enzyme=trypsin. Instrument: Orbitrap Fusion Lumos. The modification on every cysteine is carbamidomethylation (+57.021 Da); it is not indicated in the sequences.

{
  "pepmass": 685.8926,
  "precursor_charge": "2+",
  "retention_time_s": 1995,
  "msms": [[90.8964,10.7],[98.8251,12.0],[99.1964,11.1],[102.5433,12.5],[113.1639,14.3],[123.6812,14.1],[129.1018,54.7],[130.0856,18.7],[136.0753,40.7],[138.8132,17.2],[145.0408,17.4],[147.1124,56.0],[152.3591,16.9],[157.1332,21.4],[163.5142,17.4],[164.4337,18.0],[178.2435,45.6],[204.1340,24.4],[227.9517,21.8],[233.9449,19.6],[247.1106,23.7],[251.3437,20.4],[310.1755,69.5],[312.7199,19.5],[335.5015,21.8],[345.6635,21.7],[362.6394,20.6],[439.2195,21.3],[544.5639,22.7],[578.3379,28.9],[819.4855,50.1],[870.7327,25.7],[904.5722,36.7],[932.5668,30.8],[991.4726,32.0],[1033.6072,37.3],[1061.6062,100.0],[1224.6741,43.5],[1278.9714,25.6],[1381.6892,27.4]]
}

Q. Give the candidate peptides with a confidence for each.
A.
  RPPLNLQLEYK [confident]

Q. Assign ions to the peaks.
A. 129.1018 y1-H2O; 130.0856 y1-NH3; 136.0753 immonium Y; 147.1124 y1; 310.1755 y2; 439.2195 y3; 578.3379 b5; 819.4855 b7; 904.5722 a8; 932.5668 b8; 1033.6072 a9; 1061.6062 b9; 1224.6741 b10

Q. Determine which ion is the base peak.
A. The ion at m/z 1061.6062 is b9, corresponding to the first 9 residues (RPPLNLQLE), charge 1+.

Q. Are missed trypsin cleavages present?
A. The peptide contains none.

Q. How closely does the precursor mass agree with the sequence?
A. Theoretical m/z = 685.8932, thus error = -0.8 ppm.

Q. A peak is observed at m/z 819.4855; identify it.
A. You are looking at b7 at m/z 819.4855, which corresponds to the first 7 residues (RPPLNLQ), charge 1+.